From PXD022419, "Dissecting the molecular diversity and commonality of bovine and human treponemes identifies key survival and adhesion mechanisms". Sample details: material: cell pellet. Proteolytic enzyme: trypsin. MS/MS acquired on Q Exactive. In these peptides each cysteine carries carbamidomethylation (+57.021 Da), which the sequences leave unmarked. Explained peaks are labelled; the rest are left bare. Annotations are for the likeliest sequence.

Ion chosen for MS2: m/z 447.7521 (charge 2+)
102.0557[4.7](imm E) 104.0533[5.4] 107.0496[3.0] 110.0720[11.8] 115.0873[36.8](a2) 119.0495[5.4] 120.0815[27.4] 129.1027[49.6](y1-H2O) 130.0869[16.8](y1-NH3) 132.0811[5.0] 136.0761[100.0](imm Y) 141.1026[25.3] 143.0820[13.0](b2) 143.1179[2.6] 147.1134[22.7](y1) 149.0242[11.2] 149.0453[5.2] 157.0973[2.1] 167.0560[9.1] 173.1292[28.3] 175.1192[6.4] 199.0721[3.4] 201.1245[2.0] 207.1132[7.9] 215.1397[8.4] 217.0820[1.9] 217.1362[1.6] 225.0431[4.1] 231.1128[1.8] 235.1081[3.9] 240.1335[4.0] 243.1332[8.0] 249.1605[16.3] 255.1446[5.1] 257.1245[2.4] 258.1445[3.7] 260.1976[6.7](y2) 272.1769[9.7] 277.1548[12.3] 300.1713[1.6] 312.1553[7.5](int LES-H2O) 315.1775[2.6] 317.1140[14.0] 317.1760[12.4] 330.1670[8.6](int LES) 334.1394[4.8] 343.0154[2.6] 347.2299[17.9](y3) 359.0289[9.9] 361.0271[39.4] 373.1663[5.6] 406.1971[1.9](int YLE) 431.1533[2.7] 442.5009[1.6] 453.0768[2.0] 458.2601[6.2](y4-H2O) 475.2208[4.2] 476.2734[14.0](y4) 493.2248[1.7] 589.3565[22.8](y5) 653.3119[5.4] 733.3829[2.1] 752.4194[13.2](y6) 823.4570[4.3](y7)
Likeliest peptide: AAYLESIK
Chance of being right: 99%
Modifications: none; Molecular formula: C41H67N9O13; Calculated mass: 893.4858 Da; Explained intensity: 49%; Backbone bonds with an ion: 7 of 7; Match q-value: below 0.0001; Measured neutral mass: 893.490 Da; Residues whose order the peaks leave open: none